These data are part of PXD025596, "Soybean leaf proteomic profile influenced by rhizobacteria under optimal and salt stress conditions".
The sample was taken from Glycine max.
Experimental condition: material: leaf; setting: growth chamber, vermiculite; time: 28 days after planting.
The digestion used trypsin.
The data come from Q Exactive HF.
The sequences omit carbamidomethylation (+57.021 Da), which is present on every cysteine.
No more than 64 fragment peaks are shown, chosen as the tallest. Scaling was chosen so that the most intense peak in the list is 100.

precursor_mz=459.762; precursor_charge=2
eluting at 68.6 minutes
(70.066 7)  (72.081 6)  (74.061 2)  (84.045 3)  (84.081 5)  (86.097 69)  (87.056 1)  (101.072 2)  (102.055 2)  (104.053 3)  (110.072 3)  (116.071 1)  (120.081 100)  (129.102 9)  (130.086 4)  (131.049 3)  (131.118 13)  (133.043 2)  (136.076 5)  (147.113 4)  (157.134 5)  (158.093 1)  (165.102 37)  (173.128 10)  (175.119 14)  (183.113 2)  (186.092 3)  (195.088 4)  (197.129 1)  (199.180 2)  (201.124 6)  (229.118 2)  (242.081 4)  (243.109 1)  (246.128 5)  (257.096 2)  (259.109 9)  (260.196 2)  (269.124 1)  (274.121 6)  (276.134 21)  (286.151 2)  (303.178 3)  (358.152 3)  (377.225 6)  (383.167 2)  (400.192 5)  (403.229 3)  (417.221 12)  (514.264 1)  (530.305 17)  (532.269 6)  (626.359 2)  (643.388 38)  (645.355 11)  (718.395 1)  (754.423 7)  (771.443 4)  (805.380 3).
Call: FQLINQR, probability 0.99
Modifications: none | Chemical formula: C41H67N13O11 | Theoretical neutral mass: 917.5083 Da | Cleavages seen: 6 of 6 | Precursor neutral mass: 917.509 Da | Residues the ladder does not order: none
Interpreted peaks: imm Q-NH3 (84.045); imm L/I (86.097); imm N (87.056); imm Q (101.072); imm F (120.081); y1-NH3 (158.093); y1 (175.119); internal NQ (243.109); b2-NH3 (259.109); b2 (276.134); y2-NH3 (286.151); y2 (303.178); y3-NH3 (400.192); y3 (417.221); y4 (530.305); y5-NH3 (626.359); y5 (643.388); y6-NH3 (754.423); y6 (771.443)